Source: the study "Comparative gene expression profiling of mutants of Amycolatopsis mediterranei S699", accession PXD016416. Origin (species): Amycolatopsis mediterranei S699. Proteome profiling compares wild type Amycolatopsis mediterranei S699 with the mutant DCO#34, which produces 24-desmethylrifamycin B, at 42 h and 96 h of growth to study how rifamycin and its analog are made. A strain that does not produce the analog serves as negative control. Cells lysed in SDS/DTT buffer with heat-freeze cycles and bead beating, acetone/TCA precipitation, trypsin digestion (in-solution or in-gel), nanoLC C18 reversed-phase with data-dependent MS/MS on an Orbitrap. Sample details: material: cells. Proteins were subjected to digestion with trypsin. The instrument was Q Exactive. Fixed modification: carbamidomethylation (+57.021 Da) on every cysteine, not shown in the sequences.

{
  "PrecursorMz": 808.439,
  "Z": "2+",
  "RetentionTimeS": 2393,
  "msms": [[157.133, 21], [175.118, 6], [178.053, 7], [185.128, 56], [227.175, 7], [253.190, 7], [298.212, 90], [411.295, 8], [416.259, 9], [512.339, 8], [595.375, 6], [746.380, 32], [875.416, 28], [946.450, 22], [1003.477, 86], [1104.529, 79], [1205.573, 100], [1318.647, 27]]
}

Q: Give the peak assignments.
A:
- 157.133: a2
- 175.118: y1
- 185.128: b2
- 227.175: internal LL
- 298.212: b3
- 411.295: b4
- 416.259: y4
- 512.339: b5
- 595.375: b6-H2O
- 746.380: y7
- 875.416: y8
- 946.450: y9
- 1003.477: y10
- 1104.529: y11
- 1205.573: y12
- 1318.647: y13

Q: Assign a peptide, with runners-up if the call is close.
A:
1) ALLLTTGAESNEAAVR, confident

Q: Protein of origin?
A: 2,2-dialkylglycine decarboxylase (RAM_01410, A0A9R0NQI0), residues 101 to 116.

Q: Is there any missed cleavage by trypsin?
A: Missed sites: 0.

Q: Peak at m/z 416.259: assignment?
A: The peak at m/z 416.259 is the ion y4, which here means the last 4 residues (AAVR), charge 1+.